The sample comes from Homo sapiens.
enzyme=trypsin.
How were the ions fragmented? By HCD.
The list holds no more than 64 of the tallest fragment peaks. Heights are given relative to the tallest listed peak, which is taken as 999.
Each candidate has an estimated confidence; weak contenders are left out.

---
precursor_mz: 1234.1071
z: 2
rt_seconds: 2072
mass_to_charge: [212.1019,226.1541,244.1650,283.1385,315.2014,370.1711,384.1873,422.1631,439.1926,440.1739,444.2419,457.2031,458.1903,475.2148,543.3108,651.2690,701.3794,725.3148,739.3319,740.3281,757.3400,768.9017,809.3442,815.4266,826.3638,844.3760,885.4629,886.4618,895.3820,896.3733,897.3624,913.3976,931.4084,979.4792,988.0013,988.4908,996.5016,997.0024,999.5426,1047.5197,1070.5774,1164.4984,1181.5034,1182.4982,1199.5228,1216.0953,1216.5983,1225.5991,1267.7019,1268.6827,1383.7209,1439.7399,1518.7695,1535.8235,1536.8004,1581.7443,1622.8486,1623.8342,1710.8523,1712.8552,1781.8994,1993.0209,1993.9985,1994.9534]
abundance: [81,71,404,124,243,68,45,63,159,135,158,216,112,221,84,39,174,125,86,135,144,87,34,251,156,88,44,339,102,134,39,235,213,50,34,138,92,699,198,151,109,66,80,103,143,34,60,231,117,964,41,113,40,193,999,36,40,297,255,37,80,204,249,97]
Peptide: GTSQTPNASSPGNPTALANGTVQ[Deamidated]APK [near certain, 99%]
Theoretical neutral mass: 2466.1987 Da | Mass error: +0.4 ppm | Explained intensity: 82% | Backbone bonds with an ion: 17 of 25 | From protein: Lysophospholipid acyltransferase LPCAT4 (LPCAT4, Q643R3)
Peak labels:
212.10 internal PN
226.15 y2-18
244.17 y2
283.14 internal PNA
315.20 y3
370.17 internal PNAS
384.19 internal TPNA
444.24 y4
457.20 b5-18
458.19 b5-17
475.21 b5
543.31 y5
701.38 y7
739.33 b8-18
740.33 b8-17
757.34 b8
768.90 y16^2
815.43 y8
826.36 b9-18
844.38 b9
886.46 y9
913.40 b10-18
931.41 b10
988.00 y21-18^2
988.49 y21-17^2
997.00 y21^2
999.54 y10
1047.52 y22^2
1070.58 y11
1181.50 b13-18
1182.50 b13-17
1199.52 b13
1225.60 precursor-17^2
1268.68 y13
1439.74 y15
1518.77 y16-18
1536.80 y16
1581.74 b17
1623.83 y17
1710.85 y18
1781.90 y19
1993.02 y21